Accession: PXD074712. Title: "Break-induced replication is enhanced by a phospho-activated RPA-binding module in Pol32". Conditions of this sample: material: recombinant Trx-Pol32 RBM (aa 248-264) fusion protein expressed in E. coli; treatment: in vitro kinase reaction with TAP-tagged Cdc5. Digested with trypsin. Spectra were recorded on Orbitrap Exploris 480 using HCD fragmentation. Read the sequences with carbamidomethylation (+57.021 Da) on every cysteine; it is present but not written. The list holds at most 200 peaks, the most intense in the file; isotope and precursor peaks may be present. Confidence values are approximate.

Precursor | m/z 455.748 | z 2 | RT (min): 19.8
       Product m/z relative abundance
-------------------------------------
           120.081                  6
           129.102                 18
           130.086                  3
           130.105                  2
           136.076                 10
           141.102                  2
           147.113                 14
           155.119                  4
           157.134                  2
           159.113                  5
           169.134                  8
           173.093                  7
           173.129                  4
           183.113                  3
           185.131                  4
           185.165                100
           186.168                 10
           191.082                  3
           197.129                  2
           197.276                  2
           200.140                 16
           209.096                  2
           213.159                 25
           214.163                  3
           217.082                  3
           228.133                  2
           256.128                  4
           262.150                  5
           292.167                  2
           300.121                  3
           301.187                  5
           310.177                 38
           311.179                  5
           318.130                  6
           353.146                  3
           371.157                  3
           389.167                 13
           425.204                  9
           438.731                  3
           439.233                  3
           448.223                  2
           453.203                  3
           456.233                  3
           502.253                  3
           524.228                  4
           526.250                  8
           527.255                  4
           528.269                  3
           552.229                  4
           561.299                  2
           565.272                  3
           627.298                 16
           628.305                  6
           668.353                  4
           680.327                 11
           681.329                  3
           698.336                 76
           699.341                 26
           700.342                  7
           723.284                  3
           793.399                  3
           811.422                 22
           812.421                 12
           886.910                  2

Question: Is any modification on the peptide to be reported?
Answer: No.

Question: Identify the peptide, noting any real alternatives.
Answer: VLATTDYK
Reliability: 0.99
Lower-ranked matches: n/a

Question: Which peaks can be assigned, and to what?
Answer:
- a2+, 185.165
- y6+, 698.336
- y2+, 310.177
- y6+ iso1, 699.341
- b2+, 213.159
- y7+, 811.422
- y1-H2O+, 129.102
- y5+, 627.298
- y1+, 147.113
- internal ATTD, 389.167
- y7+ iso1, 812.421
- y6-H2O+, 680.327
- a2+ iso1, 186.168
- Imm-Y, 136.076
- y3+, 425.204
- y4+, 526.250
- y6+ iso2, 700.342
- internal AT, 173.093
- internal TTD, 318.130
- y5+ iso1, 628.305
- y2+ iso1, 311.179
- internal LA, 185.131
- y4+ iso1, 527.255
- y1-NH3+, 130.086
- internal TTD-H2O, 300.121
- internal TD, 217.082
- y6-H2O+ iso1, 681.329
- b2+ iso1, 214.163
- y2-H2O+, 292.167
- y1-H2O+ iso1, 130.105
- internal LA-CO, 157.134

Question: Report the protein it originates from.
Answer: Free methionine-R-sulfoxide reductase (msrC, P76270, Escherichia coli), residues 150 to 157.

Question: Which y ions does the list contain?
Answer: y1, y2, y3, y4, y5, y6 and y7.